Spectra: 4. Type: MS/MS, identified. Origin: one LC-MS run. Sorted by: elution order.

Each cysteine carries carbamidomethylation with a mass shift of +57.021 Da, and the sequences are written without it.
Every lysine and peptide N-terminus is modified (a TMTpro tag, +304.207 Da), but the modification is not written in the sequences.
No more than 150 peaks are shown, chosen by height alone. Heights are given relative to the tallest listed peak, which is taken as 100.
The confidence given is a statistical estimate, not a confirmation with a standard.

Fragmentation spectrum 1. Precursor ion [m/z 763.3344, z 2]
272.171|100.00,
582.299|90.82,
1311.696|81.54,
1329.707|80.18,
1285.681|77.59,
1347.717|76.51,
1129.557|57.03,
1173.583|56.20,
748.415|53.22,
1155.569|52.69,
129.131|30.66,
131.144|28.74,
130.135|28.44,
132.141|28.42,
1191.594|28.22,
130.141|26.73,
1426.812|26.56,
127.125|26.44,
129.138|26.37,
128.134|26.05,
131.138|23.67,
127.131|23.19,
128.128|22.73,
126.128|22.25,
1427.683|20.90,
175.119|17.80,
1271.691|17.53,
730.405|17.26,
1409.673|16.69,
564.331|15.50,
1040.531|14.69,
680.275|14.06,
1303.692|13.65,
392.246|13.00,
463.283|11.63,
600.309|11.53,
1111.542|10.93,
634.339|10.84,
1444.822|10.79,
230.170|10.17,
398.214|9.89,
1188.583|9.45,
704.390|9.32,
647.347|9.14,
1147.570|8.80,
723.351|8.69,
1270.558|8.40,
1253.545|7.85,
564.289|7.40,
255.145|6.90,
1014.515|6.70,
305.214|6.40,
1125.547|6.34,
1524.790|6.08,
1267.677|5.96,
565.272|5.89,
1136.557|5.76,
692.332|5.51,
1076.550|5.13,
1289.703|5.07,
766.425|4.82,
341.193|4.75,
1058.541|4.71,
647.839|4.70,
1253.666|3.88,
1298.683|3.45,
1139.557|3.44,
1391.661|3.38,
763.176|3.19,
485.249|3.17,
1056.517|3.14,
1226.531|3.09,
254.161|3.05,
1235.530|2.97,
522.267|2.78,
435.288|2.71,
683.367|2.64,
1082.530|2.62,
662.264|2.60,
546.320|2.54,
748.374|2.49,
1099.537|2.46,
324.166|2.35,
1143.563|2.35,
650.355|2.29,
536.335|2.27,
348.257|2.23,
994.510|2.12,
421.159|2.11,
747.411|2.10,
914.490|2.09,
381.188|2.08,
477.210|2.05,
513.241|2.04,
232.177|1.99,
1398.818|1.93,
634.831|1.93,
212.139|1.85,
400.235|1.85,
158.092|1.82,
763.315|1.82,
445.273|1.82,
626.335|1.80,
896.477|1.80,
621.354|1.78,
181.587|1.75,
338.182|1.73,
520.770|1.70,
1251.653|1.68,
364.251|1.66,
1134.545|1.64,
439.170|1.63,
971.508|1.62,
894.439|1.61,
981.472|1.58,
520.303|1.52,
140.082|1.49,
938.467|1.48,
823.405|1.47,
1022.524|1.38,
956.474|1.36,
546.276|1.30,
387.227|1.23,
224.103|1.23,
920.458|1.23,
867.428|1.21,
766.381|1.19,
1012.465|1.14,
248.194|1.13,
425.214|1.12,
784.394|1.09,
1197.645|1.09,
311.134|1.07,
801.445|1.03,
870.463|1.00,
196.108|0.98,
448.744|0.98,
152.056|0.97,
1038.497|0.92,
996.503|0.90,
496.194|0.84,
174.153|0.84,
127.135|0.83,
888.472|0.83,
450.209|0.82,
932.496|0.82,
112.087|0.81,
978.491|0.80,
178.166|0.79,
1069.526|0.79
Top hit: SATTT(ph)PSGS(ph)PR, probability 90%; alternatively SATT(ph)TPSGS(ph)PR, probability 10%
Same sequence; the site is what is uncertain.
Bonds covered: 8 of 10
Labelled peaks (top candidate): imm(R-NH3) at 112.087 | reporter at 126.128 | reporter at 127.125 | reporter at 127.131 | reporter at 127.135 | reporter at 128.128 | reporter at 128.134 | reporter at 129.131 | reporter at 129.138 | reporter at 130.135 | reporter at 130.141 | reporter at 131.138 | reporter at 131.144 | reporter at 132.141 | y1-NH3 at 158.092 | y1 at 175.119 | y2-H2O at 254.161 | y2-NH3 at 255.145 | y2 at 272.171 | tag ion at 305.214 | y3-H3PO4 at 341.193 | a1 at 364.251 | b1 at 392.246 | y4-H3PO4 at 398.214 | y3-H2O at 421.159 | a2 at 435.288 | y3 at 439.170 | b2-H2O at 445.273 | b2 at 463.283 | y5-H3PO4 at 485.249 | y4 at 496.194 | a3 at 536.335 | b3-H2O at 546.320 | b3 at 564.331 | y6-H3PO4 at 582.299 | y6-H2O at 662.264 | y6 at 680.275 | b5-H3PO4 at 748.415 | b7-H3PO4 at 932.496 | b7-H2O at 1012.465

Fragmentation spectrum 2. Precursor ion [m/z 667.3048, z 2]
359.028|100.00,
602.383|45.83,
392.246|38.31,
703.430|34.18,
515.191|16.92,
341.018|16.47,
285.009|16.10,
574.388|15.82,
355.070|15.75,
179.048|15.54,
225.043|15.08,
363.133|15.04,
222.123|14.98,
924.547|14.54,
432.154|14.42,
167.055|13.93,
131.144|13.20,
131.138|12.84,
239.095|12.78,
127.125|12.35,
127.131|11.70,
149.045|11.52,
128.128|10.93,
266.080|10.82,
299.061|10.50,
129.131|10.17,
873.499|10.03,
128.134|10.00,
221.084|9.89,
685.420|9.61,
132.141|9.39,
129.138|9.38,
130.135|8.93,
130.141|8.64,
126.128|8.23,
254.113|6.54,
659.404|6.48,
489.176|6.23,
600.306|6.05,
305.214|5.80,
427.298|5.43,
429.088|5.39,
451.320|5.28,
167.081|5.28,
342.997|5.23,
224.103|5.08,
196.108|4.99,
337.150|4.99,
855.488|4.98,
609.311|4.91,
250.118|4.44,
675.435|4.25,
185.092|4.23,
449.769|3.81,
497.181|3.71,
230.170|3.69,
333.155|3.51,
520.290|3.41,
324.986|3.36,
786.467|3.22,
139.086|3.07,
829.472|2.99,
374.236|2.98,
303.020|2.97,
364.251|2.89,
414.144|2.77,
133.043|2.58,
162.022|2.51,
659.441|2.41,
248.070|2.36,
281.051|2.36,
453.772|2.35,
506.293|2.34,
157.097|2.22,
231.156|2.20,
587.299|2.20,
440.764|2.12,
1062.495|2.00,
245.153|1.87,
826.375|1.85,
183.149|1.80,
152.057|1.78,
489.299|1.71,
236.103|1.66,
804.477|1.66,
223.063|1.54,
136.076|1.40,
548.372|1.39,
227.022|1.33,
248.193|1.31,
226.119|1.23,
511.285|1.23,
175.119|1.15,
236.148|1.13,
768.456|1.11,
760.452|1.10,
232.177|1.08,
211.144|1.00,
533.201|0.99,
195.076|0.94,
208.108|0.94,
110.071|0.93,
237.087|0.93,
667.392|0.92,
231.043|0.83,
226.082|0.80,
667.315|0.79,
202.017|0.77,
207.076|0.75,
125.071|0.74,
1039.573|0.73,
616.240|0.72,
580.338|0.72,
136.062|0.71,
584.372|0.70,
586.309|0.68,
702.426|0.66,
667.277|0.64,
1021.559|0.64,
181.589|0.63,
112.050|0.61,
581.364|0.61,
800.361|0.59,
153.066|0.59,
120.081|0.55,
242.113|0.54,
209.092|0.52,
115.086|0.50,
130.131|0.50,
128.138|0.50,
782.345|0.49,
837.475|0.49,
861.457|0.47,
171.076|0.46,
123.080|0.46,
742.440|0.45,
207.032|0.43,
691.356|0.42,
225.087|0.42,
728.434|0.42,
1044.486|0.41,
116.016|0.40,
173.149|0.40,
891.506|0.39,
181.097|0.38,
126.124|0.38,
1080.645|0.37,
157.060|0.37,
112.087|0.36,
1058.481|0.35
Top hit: SPITTS(ph)PSC, probability 99%
Bonds covered: 8 of 8
Labelled peaks: reporter at 126.124 | reporter at 126.128 | reporter at 127.125 | reporter at 127.131 | reporter at 128.128 | reporter at 128.134 | reporter at 128.138 | reporter at 129.131 | reporter at 129.138 | reporter at 130.131 | reporter at 130.135 | reporter at 130.141 | reporter at 131.138 | reporter at 131.144 | reporter at 132.141 | imm(C(cam)) at 133.043 | y1 at 179.048 | y2-H2O at 248.070 | y2 at 266.080 | tag ion at 305.214 | y3 at 363.133 | a1 at 364.251 | b1 at 392.246 | y4-H3PO4 at 432.154 | b2 at 489.299 | y5-H3PO4 at 533.201 | a3 at 574.388 | b3-H2O at 584.372 | b3 at 602.383 | a4 at 675.435 | b4-H2O at 685.420 | b4 at 703.430 | b5-H2O at 786.467 | b5 at 804.477 | b6-H3PO4 at 873.499

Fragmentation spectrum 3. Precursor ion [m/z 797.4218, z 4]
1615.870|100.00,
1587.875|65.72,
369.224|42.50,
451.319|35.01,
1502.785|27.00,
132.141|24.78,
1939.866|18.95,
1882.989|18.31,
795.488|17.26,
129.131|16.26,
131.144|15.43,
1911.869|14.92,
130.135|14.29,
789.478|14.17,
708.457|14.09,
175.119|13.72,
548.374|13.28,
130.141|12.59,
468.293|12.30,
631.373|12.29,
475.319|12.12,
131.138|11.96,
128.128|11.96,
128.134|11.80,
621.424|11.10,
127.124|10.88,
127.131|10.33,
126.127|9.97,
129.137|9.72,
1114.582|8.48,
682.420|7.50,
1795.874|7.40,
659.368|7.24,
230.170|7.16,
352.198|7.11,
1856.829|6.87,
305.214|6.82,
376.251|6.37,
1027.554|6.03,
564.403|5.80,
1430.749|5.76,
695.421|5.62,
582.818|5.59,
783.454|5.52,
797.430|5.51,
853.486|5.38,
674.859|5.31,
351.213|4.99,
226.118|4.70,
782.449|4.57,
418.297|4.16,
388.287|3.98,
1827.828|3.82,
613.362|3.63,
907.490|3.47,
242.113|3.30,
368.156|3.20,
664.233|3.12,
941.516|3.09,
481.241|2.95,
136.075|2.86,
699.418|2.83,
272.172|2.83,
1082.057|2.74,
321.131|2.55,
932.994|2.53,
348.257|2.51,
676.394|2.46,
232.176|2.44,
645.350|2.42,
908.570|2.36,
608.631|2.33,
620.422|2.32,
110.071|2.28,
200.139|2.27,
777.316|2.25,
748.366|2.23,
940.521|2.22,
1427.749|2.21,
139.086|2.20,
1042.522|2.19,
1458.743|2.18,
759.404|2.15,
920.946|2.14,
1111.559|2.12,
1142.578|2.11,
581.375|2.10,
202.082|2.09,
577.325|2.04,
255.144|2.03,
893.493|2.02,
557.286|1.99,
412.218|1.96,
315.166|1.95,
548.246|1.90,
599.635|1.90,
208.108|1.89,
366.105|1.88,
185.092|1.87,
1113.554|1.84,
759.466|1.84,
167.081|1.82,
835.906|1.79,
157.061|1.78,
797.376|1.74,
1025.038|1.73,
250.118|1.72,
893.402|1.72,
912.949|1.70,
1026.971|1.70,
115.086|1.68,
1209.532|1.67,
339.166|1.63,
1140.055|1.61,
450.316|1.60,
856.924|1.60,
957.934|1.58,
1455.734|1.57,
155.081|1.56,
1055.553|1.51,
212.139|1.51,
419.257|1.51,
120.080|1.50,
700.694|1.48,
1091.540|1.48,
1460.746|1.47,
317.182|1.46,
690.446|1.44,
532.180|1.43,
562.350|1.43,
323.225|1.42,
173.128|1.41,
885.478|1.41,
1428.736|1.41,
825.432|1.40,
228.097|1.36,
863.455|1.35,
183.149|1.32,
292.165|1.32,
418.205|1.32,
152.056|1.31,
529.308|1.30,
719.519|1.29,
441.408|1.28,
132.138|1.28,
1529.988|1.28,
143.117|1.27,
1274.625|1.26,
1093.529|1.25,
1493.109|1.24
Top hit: NTGVSSASRPSPGIPTS(ph)PSNLSSGLK, probability 85%; alternatively NTGVSSASRPSPGIPTSPS(ph)NLSSGLK, probability 10%
Same sequence; the site is what is uncertain.
Bonds covered: 14 of 25
Labelled peaks (top candidate): reporter at 126.127 | reporter at 127.124 | reporter at 127.131 | reporter at 128.128 | reporter at 128.134 | reporter at 129.131 | reporter at 129.137 | reporter at 130.135 | reporter at 130.141 | reporter at 131.138 | reporter at 131.144 | reporter at 132.138 | reporter at 132.141 | int SPG at 242.113 | tag ion at 305.214 | int SNL at 315.166 | int PSPG at 339.166 | int PTS(ph) at 366.105 | int PSNL at 412.218 | b1 at 419.257 | y1 at 451.319 | y2 at 564.403 | b3 at 577.325 | b9(2+) at 582.818 | y3 at 621.424 | b4-NH3 at 659.368 | int PTS(ph)PSN at 664.233 | b11(2+) at 674.859 | b4 at 676.394 | y4-H2O at 690.446 | y4 at 708.457 | y5 at 795.488 | b16(2+) at 907.490 | y6 at 908.570 | b20(2+) at 1140.055 | b23-H2O(2+) at 1274.625 | b12-H2O at 1427.749 | b13 at 1502.785 | a14 at 1587.875 | b14 at 1615.870 | b17-H3PO4 at 1882.989

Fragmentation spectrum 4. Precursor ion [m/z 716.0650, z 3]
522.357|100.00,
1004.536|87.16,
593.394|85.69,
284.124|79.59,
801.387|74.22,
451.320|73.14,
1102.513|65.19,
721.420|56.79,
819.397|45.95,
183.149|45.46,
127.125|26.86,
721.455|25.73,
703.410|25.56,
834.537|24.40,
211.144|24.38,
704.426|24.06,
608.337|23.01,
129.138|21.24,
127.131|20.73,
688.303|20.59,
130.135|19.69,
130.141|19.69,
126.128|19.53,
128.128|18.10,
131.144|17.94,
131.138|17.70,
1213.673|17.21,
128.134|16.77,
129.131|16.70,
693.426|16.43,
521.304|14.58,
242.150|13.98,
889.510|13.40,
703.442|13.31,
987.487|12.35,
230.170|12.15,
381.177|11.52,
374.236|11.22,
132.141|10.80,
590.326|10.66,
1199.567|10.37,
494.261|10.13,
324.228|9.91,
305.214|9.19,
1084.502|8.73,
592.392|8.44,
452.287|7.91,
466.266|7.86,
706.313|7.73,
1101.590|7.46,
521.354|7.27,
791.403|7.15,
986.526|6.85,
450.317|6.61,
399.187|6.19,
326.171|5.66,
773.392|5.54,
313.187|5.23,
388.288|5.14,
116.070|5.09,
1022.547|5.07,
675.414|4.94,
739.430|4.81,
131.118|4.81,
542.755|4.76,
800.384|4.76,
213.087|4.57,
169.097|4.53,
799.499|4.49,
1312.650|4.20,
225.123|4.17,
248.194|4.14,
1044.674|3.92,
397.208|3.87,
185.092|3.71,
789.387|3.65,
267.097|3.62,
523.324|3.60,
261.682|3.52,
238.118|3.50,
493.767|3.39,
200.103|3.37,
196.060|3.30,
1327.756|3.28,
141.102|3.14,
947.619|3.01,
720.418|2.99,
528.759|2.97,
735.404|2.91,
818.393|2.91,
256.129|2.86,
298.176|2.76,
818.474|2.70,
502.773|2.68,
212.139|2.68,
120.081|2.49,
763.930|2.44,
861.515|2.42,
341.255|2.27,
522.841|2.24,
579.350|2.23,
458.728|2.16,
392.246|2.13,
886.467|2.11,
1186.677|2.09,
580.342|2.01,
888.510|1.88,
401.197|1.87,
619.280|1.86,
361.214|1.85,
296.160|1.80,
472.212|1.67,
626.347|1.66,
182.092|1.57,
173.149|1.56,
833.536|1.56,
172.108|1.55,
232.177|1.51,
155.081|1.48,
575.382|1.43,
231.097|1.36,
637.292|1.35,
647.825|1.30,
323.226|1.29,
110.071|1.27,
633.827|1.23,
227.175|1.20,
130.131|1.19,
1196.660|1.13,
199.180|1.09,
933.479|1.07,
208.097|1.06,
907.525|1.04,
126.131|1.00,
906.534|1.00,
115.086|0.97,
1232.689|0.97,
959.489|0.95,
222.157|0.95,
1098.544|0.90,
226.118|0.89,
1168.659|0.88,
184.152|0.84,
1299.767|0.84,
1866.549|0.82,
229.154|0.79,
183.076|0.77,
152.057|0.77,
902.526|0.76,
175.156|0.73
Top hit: S(ph)FSLPADPILQAAK, probability 99%
Bonds covered: 12 of 13
Labelled peaks: imm(F) at 120.081 | reporter at 126.128 | reporter at 126.131 | reporter at 127.125 | reporter at 127.131 | reporter at 128.128 | reporter at 128.134 | reporter at 129.131 | reporter at 129.138 | reporter at 130.131 | reporter at 130.135 | reporter at 130.141 | reporter at 131.138 | reporter at 131.144 | reporter at 132.141 | int PA-CO at 141.102 | int PA at 169.097 | int QA-CO at 172.108 | int LP-CO at 183.149 | int LP-CO isotope at 184.152 | int DP-CO at 185.092 | int IL-CO at 199.180 | int QA at 200.103 | int LP at 211.144 | int DP at 213.087 | int IL at 227.175 | int LQ at 242.150 | y2(2+) at 261.682 | int PAD at 284.124 | int SLP at 298.176 | tag ion at 305.214 | int LQA at 313.187 | int PIL at 324.228 | int DPI at 326.171 | int PADP at 381.177 | int LPAD at 397.208 | y1 at 451.320 | int PILQ at 452.287 | b1 at 472.212 | int PADPI at 494.261 | b2-H3PO4 at 521.304 | y2 at 522.357 | y7(2+) at 522.841 | int PILQA at 523.324 | y3-H2O at 575.382 | y3 at 593.394 | b3-H3PO4 at 608.337 | b2 at 619.280 | b3-H2O at 688.303 | y4-H2O at 703.442 | y4-NH3 at 704.426 | b3 at 706.313 | b4-H3PO4 at 721.420 | y4 at 721.455 | a4 at 791.403 | b4-H2O at 801.387 | b5-H3PO4 at 818.474 | b4 at 819.397 | y5 at 834.537 | b6-H3PO4 at 889.510 | y6 at 947.619 | a6 at 959.489 | b6 at 987.487 | b7-H3PO4 at 1004.536 | y7 at 1044.674 | b7-H2O at 1084.502 | b8-H3PO4 at 1101.590 | b7 at 1102.513 | b8 at 1199.567 | b9 at 1312.650 | b10-H3PO4 at 1327.756

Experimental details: In terms of species, the sample is from Mus musculus. Conditions of this sample: material: chondrocytes; extract: phosphopeptide enriched (Fe-NTA); fraction: 04. The digest was prepared with trypsin. For these measurements the instrument was Orbitrap Fusion Lumos.